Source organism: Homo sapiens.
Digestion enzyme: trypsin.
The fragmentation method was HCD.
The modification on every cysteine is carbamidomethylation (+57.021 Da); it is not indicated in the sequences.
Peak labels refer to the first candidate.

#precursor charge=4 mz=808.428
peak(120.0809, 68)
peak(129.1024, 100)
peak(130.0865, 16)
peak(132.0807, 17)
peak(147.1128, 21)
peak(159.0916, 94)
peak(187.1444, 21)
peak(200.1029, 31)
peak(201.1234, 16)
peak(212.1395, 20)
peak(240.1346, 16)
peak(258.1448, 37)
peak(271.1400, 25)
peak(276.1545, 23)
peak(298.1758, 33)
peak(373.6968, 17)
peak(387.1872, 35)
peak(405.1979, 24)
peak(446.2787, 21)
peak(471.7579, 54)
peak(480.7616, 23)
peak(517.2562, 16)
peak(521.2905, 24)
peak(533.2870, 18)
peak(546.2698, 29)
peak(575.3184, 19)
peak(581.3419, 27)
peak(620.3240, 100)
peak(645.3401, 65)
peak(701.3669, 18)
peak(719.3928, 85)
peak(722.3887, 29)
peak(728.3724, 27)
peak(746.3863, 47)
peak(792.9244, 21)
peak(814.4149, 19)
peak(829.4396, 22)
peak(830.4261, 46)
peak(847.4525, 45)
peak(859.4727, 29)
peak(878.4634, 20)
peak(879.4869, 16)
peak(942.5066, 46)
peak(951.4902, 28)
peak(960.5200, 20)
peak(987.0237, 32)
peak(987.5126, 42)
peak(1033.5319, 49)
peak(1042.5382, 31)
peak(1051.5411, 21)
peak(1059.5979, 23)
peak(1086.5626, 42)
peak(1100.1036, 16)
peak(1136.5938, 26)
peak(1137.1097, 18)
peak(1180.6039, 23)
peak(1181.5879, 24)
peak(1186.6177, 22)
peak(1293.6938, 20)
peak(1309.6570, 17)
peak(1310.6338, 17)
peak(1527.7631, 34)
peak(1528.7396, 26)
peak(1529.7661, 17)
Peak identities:
147.1128 → y1
276.1545 → y2
405.1979 → y3
533.2870 → y4
620.3240 → y5
719.3928 → y6
847.4525 → y7
1033.5319 → y8
1180.6039 → y9
1309.6570 → y10
1527.7631 → y12
951.4902 → y15^2
987.0237 → y16^2
1086.5626 → y18^2
1186.6177 → y20^2
1293.6938 → y22^2
546.2698 → b5
645.3401 → b6
746.3863 → b7
373.6968 → b7^2
859.4727 → b8
960.5200 → b9
480.7616 → b9^2
1059.5979 → b10
129.1024 → y1-H2O
130.0865 → y1-NH3
258.1448 → y2-H2O
387.1872 → y3-H2O
829.4396 → y7-H2O
830.4261 → y7-NH3
1042.5382 → y17-NH3^2
212.1395 → b2-CH4SO
581.3419 → b6-CH4SO
728.3724 → b7-H2O
942.5066 → b9-H2O
471.7579 → b9-H2O^2
521.2905 → b10-H2O^2
879.4869 → b17-NH3^2
200.1029 → internal AQ
201.1234 → internal VT
271.1400 → internal AQA
446.2787 → internal AFKV
120.0809 → imm(F)
159.0916 → imm(W)
ID: KM[Oxidation]AQAVTLTVAQAFKVAFEFWQVSKEEK (almost certain, 99%)
Modifications: oxidation on M2
Molecular formula: C149H232N36O42S
Residues the ladder does not order: K1-A5, A11-Q12, F14-V16, A17-F18